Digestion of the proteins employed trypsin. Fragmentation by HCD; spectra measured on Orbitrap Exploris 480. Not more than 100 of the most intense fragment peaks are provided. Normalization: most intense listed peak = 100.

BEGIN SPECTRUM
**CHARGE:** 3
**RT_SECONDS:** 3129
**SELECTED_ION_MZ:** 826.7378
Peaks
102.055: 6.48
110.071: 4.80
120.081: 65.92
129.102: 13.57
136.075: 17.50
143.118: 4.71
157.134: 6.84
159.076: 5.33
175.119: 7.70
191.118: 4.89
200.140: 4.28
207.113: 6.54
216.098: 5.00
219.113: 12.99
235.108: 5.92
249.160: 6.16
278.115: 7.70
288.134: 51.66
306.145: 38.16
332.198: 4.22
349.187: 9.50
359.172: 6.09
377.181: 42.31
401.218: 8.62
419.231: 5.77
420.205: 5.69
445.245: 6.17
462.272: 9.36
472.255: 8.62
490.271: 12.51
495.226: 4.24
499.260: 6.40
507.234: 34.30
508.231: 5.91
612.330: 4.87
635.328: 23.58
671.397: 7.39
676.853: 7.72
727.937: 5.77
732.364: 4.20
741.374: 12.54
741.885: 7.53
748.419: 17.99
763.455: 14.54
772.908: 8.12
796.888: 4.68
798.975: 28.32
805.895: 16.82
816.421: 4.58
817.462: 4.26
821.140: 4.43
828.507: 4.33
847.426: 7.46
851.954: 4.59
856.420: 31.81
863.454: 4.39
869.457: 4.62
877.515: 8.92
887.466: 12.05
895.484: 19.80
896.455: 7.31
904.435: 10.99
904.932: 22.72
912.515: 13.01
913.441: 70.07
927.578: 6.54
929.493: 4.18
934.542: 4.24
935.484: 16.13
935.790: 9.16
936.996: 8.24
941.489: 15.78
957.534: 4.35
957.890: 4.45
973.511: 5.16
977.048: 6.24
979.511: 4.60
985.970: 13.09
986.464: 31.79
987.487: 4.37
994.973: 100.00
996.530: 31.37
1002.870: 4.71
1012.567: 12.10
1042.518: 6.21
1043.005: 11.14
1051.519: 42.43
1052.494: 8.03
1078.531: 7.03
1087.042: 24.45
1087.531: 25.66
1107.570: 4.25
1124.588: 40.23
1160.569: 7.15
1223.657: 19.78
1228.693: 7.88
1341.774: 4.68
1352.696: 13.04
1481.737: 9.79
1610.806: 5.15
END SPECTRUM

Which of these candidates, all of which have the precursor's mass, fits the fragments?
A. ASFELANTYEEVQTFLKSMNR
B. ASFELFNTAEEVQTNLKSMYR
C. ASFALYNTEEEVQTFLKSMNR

The answer is C. Compare the matched b and y ions: 18 for A, 5 for B and 25 for C.

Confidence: 99%
Fragment ions: immonium E (102.055); immonium F (120.081); immonium Y (136.075); b2 (159.076); y1 (175.119); internal FA-28 (191.118); internal SF-28 (207.113); internal NT (216.098); internal FA (219.113); internal SF (235.108); internal YN (278.115); b3-18 (288.134); b3 (306.145); internal FAL (332.198); a4 (349.187); b4-18 (359.172); b4 (377.181); internal SFAL (419.231); y3 (420.205); a5 (462.272); b5-18 (472.255); b5 (490.271); y4 (507.234); y10^2 (612.330); y5 (635.328); y11^2 (676.853); y12-18^2 (732.364); y12^2 (741.374); y6 (748.419); y13-18^2 (796.888); y13^2 (805.895); y14^2 (856.420); y7 (895.484); y15-18^2 (904.435); y15-17^2 (904.932); y15^2 (913.441); y8-17 (979.511); y16-18^2 (985.970); y16-17^2 (986.464); y16^2 (994.973); y8 (996.530); y17-18^2 (1042.518); y17-17^2 (1043.005); y17^2 (1051.519); y18-17^2 (1078.531); y18^2 (1087.042); y9-17 (1107.570); y9 (1124.588); y19^2 (1160.569); y10 (1223.657); y11 (1352.696); y12 (1481.737)